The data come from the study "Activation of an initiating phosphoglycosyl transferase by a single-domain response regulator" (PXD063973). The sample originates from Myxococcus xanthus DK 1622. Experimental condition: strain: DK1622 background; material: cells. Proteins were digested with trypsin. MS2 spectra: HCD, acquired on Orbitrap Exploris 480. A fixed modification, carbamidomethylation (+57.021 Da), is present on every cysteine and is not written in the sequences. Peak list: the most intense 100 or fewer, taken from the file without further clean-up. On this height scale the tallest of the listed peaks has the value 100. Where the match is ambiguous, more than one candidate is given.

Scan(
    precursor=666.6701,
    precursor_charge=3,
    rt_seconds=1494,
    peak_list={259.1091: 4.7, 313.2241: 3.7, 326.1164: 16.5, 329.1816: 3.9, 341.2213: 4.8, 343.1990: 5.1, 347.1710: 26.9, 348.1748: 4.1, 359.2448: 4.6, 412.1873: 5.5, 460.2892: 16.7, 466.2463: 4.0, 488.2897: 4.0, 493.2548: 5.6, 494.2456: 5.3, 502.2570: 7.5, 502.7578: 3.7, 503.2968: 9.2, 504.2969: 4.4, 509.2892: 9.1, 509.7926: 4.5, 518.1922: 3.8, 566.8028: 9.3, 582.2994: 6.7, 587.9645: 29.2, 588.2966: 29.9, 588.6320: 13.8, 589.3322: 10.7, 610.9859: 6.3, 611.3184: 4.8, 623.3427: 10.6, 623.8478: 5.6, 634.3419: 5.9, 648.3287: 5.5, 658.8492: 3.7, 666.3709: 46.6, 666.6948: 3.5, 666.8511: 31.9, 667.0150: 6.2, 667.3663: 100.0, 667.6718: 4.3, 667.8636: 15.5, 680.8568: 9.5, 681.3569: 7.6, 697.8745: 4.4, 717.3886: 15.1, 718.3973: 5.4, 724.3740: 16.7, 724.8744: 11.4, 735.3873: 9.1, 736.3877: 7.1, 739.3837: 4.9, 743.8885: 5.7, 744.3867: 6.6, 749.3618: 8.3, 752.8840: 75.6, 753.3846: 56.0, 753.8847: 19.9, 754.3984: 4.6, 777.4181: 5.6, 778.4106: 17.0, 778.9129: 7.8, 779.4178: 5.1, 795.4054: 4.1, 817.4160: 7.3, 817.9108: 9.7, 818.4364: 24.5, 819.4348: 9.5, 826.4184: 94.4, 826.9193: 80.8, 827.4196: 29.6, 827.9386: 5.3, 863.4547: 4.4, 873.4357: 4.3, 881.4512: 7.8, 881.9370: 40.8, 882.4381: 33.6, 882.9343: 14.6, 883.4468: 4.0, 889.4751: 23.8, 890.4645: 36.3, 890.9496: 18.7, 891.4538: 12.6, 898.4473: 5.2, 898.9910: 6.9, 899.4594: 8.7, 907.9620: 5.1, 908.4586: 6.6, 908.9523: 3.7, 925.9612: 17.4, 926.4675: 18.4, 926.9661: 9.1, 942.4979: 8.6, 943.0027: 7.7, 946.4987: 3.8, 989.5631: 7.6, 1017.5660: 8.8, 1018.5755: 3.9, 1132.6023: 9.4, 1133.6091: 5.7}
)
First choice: FAQFGSDLDKATQETLAR (confidence 0.99)
PTMs: none; Precursor error: +1.5 ppm; Matched intensity: 56%; Backbone bonds with an ion: 14 of 17; Residues the ladder does not order: A2-Q3, L16-R18
Peak identities: b3+ (347.1710) | b3+ isotope (348.1748) | y3+ (359.2448) | y4+ (460.2892) | a4+ (466.2463) | b4+ (494.2456) | y9++ (509.2892) | y9++ isotope (509.7926) | y10++ (566.8028) | y5+ (589.3322) | y11++ (623.3427) | y11++ isotope (623.8478) | y12++ (680.8568) | y12++ isotope (681.3569) | y6+ (717.3886) | y6+ isotope (718.3973) | y13++ (724.3740) | y13++ isotope (724.8744) | y14-H2O++ (743.8885) | y14-H2O++ isotope (744.3867) | y14++ (752.8840) | y14++ isotope (753.3846) | y14++ 2nd isotope (753.8847) | y15-H2O++ (817.4160) | y15-NH3++ (817.9108) | y7+ (818.4364) | y7+ isotope (819.4348) | y15++ (826.4184) | y15++ isotope (826.9193) | y15++ 2nd isotope (827.4196) | y16-H2O++ (881.4512) | y16-NH3++ (881.9370) | y16-NH3++ isotope (882.4381) | y16-NH3++ 2nd isotope (882.9343) | y8+ (889.4751) | y17++ (925.9612) | y17++ isotope (926.4675) | y17++ 2nd isotope (926.9661) | y9+ (1017.5660) | y9+ isotope (1018.5755) | y10+ (1132.6023) | y10+ isotope (1133.6091)